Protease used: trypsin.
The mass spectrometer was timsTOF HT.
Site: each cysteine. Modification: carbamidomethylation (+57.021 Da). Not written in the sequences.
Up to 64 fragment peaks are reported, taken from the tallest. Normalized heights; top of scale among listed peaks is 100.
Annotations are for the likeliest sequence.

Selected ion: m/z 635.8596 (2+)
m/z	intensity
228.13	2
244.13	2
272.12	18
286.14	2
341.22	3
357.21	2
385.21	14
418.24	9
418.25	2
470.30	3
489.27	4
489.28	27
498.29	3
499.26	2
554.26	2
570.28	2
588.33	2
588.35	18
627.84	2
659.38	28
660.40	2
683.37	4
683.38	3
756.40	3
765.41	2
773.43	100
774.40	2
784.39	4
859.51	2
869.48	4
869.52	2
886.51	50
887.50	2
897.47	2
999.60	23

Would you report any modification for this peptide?
No reportable modification.

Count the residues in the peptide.
A total of 13 residues.

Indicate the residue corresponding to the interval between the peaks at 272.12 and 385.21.
Between the peaks lies a gap of 113.09, matching leucine or isoleucine (L/I), for which the residue mass is 113.08.

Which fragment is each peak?
- y8+, 773.43
- y9+, 886.51
- y7+, 659.38
- y5+, 489.28
- y10+, 999.60
- y6+, 588.35
- b3+, 272.12
- b4+, 385.21
- y4+, 418.24
- y9-NH3+, 869.48
- b7+, 683.37
- y8-NH3+, 756.40
- b5+, 498.29
- a5+, 470.30
- internal-LIN, 341.22
- b8-NH3+, 765.41
- a3+, 244.13
- a4+, 357.21
- internal-IN, 228.13

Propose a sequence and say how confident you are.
{"DGVLINAVASVGR": 0.99}

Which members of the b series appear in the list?
b3, b4, b5 and b7.

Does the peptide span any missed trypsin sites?
The peptide contains none.

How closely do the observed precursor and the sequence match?
The calculated m/z equals 635.8593; accordingly, the error equals +0.4 ppm.

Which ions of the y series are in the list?
y4, y5, y6, y7, y8, y9 and y10.